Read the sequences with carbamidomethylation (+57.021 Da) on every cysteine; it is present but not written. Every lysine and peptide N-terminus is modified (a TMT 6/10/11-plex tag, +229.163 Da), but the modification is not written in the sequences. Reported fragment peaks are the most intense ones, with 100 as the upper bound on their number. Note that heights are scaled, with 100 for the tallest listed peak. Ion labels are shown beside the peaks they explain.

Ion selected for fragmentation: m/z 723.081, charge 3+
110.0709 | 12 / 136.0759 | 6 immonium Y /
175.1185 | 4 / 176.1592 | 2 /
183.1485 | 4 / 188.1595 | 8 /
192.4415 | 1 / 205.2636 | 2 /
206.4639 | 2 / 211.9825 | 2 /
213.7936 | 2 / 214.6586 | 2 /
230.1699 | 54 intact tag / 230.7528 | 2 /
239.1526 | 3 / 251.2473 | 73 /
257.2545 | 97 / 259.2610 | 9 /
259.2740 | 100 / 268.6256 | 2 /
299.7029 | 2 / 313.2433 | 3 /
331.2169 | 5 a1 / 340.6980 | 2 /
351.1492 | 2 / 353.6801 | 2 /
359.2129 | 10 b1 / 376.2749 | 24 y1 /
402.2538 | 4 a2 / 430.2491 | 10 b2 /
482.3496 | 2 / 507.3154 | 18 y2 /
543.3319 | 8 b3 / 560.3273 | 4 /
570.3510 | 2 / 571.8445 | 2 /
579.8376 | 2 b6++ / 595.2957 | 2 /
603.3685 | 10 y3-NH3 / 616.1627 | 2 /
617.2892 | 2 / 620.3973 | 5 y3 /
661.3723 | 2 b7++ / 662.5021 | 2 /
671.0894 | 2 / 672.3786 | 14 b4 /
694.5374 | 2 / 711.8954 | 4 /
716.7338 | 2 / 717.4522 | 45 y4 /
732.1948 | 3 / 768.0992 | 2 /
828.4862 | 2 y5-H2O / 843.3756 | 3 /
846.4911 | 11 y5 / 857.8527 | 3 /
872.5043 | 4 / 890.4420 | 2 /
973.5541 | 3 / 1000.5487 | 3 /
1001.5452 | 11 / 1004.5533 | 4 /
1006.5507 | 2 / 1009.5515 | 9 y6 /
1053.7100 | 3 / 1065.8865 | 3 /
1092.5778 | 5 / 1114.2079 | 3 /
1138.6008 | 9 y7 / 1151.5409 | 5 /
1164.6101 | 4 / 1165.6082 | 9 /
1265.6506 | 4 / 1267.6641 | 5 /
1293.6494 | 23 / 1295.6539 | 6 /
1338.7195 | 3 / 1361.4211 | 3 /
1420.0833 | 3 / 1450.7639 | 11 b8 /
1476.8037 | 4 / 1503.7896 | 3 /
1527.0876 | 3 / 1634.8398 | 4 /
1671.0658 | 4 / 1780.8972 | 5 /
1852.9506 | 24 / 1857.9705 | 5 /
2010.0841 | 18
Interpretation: EALEKEYEPLMK 0.99
PTMs: only the fixed ones
Formula: C90[13C]12H166N17[15N]3O28S
Theoretical neutral mass: 2166.2215 Da
Share of listed intensity explained: 32%
Cleavages seen: 11 of 11
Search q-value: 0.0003
Observed mass: 2166.221 Da
Residues whose order the peaks leave open: none

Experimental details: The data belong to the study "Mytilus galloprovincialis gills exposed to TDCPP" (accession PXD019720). The specimen is from Mytilus galloprovincialis. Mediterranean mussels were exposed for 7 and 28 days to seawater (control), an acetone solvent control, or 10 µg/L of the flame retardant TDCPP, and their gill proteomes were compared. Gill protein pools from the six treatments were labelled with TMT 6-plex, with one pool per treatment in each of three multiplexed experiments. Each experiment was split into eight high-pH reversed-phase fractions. Experimental condition: run type: fraction series; material: gills; mixed conditions: control, solvent control (acetone) and TDCPP 10 µg/L at 7 and 28 days; extract: high pH reversed-phase peptide fraction; fraction: fraction 4. Protease used: trypsin. Run on LTQ Orbitrap Elite.